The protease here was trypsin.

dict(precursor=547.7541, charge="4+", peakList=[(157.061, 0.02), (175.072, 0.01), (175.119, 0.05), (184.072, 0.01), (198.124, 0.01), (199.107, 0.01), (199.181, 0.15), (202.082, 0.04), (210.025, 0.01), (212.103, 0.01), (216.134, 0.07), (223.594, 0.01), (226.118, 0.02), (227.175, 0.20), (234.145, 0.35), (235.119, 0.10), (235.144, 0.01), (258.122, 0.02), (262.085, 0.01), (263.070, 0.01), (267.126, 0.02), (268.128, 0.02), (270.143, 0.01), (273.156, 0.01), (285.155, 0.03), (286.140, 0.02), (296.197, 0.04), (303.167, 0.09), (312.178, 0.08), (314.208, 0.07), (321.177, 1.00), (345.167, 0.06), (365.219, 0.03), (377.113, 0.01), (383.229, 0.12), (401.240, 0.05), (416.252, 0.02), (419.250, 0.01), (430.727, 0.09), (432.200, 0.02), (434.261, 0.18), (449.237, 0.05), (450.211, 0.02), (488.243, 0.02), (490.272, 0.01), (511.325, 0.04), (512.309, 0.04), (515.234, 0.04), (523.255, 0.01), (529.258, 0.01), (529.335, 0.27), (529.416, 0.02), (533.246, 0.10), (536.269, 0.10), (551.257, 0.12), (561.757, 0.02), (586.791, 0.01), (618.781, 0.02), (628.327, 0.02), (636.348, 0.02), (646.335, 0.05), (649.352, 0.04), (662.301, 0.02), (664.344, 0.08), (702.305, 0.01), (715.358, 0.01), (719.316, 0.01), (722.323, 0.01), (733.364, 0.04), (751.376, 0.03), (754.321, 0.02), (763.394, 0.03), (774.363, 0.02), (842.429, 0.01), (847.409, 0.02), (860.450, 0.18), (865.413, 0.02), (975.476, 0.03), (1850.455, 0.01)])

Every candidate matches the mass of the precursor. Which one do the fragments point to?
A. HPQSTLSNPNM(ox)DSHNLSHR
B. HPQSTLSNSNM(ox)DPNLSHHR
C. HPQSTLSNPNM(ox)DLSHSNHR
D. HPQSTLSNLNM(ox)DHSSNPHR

B, sequence HPQSTLSNSNM(ox)DPNLSHHR. Matching b and y ions: 11 for A, 20 for B, 10 for C and 10 for D.

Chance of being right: 0.99
What each peak is: y7 = 860.45; b5 = 551.26; y4 = 536.27; b5-H2O = 533.25; b2 = 235.12; y7 2+ = 430.73; b6 = 664.34; y2 = 312.18; b3-H2O = 345.17; y3 = 449.24; y1 = 175.12; b6-H2O = 646.34; b7-H2O = 733.36; y5 = 649.35; y8 = 975.48; y6 = 763.39; b7 = 751.38; b8 = 865.41; b4-H2O = 432.20; y11 2+ = 662.30; y10 2+ = 618.78; b5-H2O 2+ = 267.13; a6 = 636.35; y9 2+ = 561.76; b4 = 450.21; y8 2+ = 488.24; b8-H2O = 847.41; y13-NH3 2+ = 754.32; y12 2+ = 719.32; internal NM(ox)D = 377.11; y7-H2O = 842.43